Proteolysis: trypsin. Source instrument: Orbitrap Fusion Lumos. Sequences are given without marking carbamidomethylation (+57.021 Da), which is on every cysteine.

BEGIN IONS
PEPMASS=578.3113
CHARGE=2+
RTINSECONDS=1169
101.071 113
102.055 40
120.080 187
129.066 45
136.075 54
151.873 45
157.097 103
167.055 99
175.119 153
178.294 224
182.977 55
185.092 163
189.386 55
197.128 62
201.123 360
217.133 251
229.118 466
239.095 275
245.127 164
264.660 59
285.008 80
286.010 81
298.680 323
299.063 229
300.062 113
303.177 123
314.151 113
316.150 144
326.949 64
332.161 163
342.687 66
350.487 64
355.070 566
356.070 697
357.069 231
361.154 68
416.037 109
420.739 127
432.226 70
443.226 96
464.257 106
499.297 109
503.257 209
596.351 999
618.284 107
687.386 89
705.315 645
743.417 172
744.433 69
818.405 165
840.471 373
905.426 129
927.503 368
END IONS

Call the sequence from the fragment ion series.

With m/z 578.3113 and charge 2+, the precursor has a neutral mass of 1154.608 Da.

Starting from water plus a proton (19.018), the y series reads from the C-terminus:
y1 175.119: +156.101 = R
y2 303.177: +128.058 = Q
y4 499.297: +196.120 = possibly P + V
y5 596.351: +97.054 = P
y6 743.417: +147.066 = F
y7 840.471: +97.054 = P
y8 927.503: +87.032 = S
Mass difference, last y ion to MH+: 228.11 = possibly D + L/I, or E + V, or M + P

b series, read from the N-terminus, starting from a proton (1.007):
b2 229.118: +228.111 = possibly D + L/I, or E + V, or M + P
b3 316.150: +87.032 = S

Putting the steps together: [gap 228.111]SPFP[gap 196.120]QR. This is not a full sequence.

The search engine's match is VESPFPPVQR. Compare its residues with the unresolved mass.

Gap 228.111 -> VE (228.111)
Gap 196.120 -> PV (196.121)
Whole peptide: calculated 1154.608 Da, measured 1154.608.

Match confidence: almost certain
Marked peaks: 101.071 (Q immonium) | 102.055 (E immonium) | 120.080 (F immonium) | 175.119 (y1) | 201.123 (a2) | 229.118 (b2) | 298.680 (y5++) | 303.177 (y2) | 314.151 (int(SPF-H2O)) | 316.150 (b3) | 332.161 (int(SPF)) | 420.739 (y7++) | 464.257 (y8++) | 499.297 (y4) | 596.351 (y5) | 743.417 (y6) | 840.471 (y7) | 927.503 (y8)